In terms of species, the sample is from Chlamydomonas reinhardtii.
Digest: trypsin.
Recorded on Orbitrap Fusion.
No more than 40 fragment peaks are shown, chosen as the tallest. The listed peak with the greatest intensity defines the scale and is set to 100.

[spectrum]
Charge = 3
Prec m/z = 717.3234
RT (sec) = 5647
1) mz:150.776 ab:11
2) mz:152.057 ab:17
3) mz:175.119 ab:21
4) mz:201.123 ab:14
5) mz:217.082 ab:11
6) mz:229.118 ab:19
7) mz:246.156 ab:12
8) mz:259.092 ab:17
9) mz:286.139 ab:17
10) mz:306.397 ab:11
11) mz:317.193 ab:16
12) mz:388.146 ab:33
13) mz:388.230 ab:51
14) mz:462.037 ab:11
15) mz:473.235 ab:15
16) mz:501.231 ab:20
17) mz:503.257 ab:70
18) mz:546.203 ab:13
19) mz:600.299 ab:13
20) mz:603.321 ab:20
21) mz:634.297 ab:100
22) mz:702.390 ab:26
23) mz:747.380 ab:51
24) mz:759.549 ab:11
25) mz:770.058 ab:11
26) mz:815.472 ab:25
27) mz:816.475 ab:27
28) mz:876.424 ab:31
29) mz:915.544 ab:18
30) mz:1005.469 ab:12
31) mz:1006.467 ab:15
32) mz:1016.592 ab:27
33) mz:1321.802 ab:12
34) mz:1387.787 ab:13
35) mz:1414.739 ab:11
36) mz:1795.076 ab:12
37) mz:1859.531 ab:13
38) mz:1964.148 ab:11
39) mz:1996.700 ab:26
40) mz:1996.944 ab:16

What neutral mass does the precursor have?
The calculation (m/z − 1.00728) × 3 returns 2148.948 Da.

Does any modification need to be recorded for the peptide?
The answer is no.

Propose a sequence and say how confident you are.
DTNGIVEEASEEELMDAAAR, probability 0.99

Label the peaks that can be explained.
  175.119 y_1
  246.156 y_2
  317.193 y_3
  388.230 y_4
  503.257 y_5
  634.297 y_6
  747.380 y_7
  876.424 y_8
  1005.469 y_9
  217.082 b_2
  388.146 b_4
  501.231 b_5
  600.299 b_6
  473.235 a_5
  201.123 internal-VE-CO
  229.118 internal-VE
  259.092 internal-EE

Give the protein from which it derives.
threonine synthase (CHLRE_10g451900v5, A8HZZ1), residues 391 to 410.